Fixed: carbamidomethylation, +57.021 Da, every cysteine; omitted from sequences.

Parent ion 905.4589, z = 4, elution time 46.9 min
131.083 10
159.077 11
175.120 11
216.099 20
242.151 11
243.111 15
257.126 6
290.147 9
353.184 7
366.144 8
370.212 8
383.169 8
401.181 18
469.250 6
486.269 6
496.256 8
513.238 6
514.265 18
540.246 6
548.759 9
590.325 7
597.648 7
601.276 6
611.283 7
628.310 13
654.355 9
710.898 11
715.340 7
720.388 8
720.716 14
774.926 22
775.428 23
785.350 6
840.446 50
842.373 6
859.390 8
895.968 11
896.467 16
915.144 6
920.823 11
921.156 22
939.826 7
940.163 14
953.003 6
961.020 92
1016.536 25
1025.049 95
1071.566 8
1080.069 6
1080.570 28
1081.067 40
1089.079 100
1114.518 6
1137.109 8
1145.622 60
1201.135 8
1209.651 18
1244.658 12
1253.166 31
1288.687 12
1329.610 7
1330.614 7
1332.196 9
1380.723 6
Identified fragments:
- y1 +R, 175.120
- y10(2+), 590.325
- y11(2+) +Q, 654.355
- y12(2+) +L, 710.898
- y13(2+) +Q, 774.926
- y14(2+) +M, 840.446
- y16(2+) +LQ, 961.020
- y17(2+) +Q, 1025.049
- y18(2+) +Q, 1089.079
- y19(2+) +L, 1145.622
- y20(2+) +Q, 1209.651
- y21(2+) +S, 1253.166
- y22(2+) +A, 1288.687
- y23(2+) +S, 1332.196
- y24(2+) +P, 1380.723
- y24(3+), 920.823
- y25(3+) +G, 939.826
- b2 +SA, 159.077
- b3 +G, 216.099
- b5 +GQ, 401.181
- b6 +L, 514.265
- b7 +N, 628.310
- b8 +S, 715.340
- b10 +SG, 859.390
- b13 +PSA, 1114.518
- b15 +SQ, 1329.610
- y15-17(2+), 895.968
- y17-17(2+), 1016.536
- y18-18(2+), 1080.069
- y18-17(2+), 1080.570
- y19-17(2+), 1137.109
- y20-17(2+), 1201.135
- y21-17(2+), 1244.658
- b5-18, 383.169
- b6-18, 496.256
- b7-17, 611.283
- b9-17, 785.350
- b10-17, 842.373
- a2, 131.083
- a6, 486.269
- int QL, 242.151
- int GGQ, 243.111
- int QQ, 257.126
- int QLQ, 370.212
- y13(2+) 13C, 775.428
- y15-17(2+) 13C, 896.467
- y24(3+) 13C, 921.156
- y25(3+) 13C, 940.163
- y18-17(2+) 13C, 1081.067
- b15 13C, 1330.614
Assignment: SAGGQLNSSGPSASQLQQLQMQLQLERQHAQAAR
Estimated probability: 0.99
PTMs: none
Elemental formula: C148H248N52O52S
Theoretical neutral mass: 3617.8081 Da
Error: -0.4 ppm
Explained intensity: 90%
Bonds covered: 22 of 33
Neutral mass: 3617.806 Da

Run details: The proteins had been digested by trypsin. Peptides were fragmented with HCD and the spectra were recorded on Orbitrap Exploris 480.